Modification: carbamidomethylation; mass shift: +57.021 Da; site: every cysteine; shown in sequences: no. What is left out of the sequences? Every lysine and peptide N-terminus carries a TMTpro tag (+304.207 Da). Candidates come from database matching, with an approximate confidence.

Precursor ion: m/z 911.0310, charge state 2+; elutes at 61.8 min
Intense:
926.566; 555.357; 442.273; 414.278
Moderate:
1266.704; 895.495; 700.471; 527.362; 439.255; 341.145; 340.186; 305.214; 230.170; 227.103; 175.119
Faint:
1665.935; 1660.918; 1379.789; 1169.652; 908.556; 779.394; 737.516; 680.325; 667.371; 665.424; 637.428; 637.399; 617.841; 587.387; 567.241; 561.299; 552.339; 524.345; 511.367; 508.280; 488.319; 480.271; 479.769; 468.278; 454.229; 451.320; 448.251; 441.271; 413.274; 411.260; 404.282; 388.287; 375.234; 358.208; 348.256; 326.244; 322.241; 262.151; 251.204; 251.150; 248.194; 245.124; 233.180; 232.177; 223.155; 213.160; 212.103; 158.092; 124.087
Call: HLPGADPELVLLSR (0.99)
Monoisotopic mass: 1820.0481 Da
Precursor error: -0.3 ppm
Matched intensity: 84%
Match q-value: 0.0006
Measured neutral mass: 1820.047 Da
Stretches of unproven order: G4-D6, P7-E8
Labelled peaks:
158.092 y(1)-NH3
175.119 y(1)
213.160 int(LV)
227.103 int(PE)
245.124 y(2)-NH3
262.151 y(2)
305.214 tag ion
326.244 int(LVL)
340.186 int(PEL)
341.145 int(PGAD)
358.208 y(3)-NH3
375.234 y(3)
413.274 int(VLLS)
414.278 a(1)
439.255 int(PELV)
442.273 b(1)
488.319 y(4)
527.362 a(2)
552.339 int(PELVL)
555.357 b(2)
561.299 b(8)++
567.241 int(PGADPE)
587.387 y(5)
617.841 b(9)++
665.424 int(PELVLL)
667.371 b(10)++
700.471 y(6)
895.495 b(6)
908.556 y(8)-H2O
926.566 y(8)
1169.652 y(11)
1266.704 y(12)
1379.789 y(13)

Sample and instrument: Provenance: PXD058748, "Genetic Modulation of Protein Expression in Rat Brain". Species sampled: Rattus norvegicus. Recorded for this sample: material: whole brain. The protein sample was treated with trypsin for digestion. MS/MS on Orbitrap Fusion, fragmentation by HCD.